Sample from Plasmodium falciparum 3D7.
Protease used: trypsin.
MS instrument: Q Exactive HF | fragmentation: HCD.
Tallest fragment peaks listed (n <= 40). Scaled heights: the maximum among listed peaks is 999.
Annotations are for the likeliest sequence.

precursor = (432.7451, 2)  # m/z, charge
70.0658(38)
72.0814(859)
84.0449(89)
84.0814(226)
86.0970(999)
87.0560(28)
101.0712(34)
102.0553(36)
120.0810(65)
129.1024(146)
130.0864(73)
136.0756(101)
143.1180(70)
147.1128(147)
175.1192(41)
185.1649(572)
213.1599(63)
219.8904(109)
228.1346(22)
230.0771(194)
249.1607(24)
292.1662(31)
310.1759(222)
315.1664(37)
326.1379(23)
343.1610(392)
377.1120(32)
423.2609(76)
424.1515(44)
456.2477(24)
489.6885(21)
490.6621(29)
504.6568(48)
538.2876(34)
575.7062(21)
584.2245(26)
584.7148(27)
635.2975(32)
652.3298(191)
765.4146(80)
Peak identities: immonium V (72.0814), immonium K-NH3 (84.0814), immonium L/I (86.0970), immonium N (87.0560), y1-H2O (129.1024), y1-NH3 (130.0864), immonium Y (136.0756), y1 (147.1128), a2 (185.1649), b2 (213.1599), internal-IN (228.1346), internal-ND (230.0771), y2-H2O (292.1662), y2 (310.1759), internal-IND (343.1610), y3 (423.2609), internal-INDL (456.2477), y4 (538.2876), y5-NH3 (635.2975), y5 (652.3298), y6 (765.4146)
Best hit: VINDLYK
Chance of being right: 0.99
Calculated monoisotopic mass: 863.4753 Da
Protein match: Acyl-CoA synthetase (PF3D7_1238800, Q8I535)
Position in protein: 782-788
Species: Plasmodium falciparum
Neutral mass: 863.476 Da